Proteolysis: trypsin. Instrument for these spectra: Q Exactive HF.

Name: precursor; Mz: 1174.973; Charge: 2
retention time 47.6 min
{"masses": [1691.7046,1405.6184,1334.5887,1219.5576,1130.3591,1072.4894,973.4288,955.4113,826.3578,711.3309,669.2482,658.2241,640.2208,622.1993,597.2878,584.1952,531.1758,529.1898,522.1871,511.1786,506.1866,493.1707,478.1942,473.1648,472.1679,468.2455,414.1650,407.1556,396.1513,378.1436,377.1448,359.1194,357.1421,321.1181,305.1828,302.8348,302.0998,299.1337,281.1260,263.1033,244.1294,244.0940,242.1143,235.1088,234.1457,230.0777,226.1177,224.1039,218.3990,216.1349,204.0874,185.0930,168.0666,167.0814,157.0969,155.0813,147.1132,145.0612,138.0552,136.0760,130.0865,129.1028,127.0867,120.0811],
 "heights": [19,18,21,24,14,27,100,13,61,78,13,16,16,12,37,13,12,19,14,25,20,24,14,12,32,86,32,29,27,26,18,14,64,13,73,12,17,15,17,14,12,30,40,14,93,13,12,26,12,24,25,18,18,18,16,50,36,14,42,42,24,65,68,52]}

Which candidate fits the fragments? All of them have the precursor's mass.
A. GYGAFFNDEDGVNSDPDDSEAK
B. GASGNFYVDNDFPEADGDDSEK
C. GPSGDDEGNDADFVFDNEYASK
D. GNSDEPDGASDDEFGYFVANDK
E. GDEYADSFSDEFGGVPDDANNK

Candidate C, GPSGDDEGNDADFVFDNEYASK. The matched b and y ions number 1 for A, 1 for B, 19 for C, 1 for D and 2 for E.

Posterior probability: 99%
Peak labels:
- y1, 147.1132
- y2, 234.1457
- y3, 305.1828
- y4, 468.2455
- y5, 597.2878
- y6, 711.3309
- y7, 826.3578
- y8, 973.4288
- y9, 1072.4894
- y10, 1219.5576
- y11, 1334.5887
- y12, 1405.6184
- y15, 1691.7046
- b2, 155.0813
- b3, 242.1143
- b4, 299.1337
- b5, 414.1650
- b6, 529.1898
- b7, 658.2241
- y1-H2O, 129.1028
- y1-NH3, 130.0865
- y2-H2O, 216.1349
- y8-H2O, 955.4113
- b3-H2O, 224.1039
- b4-H2O, 281.1260
- b5-H2O, 396.1513
- b6-H2O, 511.1786
- b7-H2O, 640.2208
- a2, 127.0867
- int(SG), 145.0612
- int(PS-CO), 157.0969
- int(PS-H2O), 167.0814
- int(PS), 185.0930
- int(ND), 230.0777
- int(YA), 235.1088
- int(NE), 244.0940
- int(DF), 263.1033
- int(DEG), 302.0998
- int(PSGD), 357.1421
- int(DNE), 359.1194
- int(FDN), 377.1448
- int(NEY), 407.1556
- int(PSGDD), 472.1679
- int(NEYA), 478.1942
- int(FDNE), 506.1866
- int(DNEY), 522.1871
- F immonium, 120.0811
- Y immonium, 136.0760